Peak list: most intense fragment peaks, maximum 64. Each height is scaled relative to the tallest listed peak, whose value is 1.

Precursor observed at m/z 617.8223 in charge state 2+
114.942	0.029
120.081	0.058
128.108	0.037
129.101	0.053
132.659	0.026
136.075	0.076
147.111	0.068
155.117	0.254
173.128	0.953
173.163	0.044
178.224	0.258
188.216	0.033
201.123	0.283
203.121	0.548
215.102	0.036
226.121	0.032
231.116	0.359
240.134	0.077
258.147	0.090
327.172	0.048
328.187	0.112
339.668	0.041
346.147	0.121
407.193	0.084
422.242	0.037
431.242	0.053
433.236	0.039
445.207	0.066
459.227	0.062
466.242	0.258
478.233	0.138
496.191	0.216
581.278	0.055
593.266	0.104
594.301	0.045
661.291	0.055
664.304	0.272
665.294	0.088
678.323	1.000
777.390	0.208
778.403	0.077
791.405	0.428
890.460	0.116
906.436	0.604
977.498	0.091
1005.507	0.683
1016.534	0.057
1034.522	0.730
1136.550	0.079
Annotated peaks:
y1 +K 147.111
y3 +ME 407.193
y4 +A 478.233
y5 +D 593.266
y6 +A 664.304
y7 +I 777.390
y8 +L 890.460
y9 +S 977.498
y10 +G 1034.522
b2 +TV 201.123
b3 +G 258.147
y1-H2O 129.101
b3-H2O 240.134
b4-H2O 327.172
a2 173.128
Likeliest peptide: TVGSLIADAMEK
Conf.: 99%
Explained intensity: 36%
Cleavages seen: 9 of 11
Source protein: Uncharacterized protein (I4F81_002477, A0ACC3BPP5)
Position in protein: 188-199
Measured neutral mass: 1233.630 Da

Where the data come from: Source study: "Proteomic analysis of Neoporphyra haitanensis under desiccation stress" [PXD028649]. Source organism: Pyropia haitanensis. Experimental condition: material: thalli; treatment: desiccation to 5% relative water content. Digested with trypsin. Spectra from Orbitrap Fusion Lumos, fragmentation method HCD.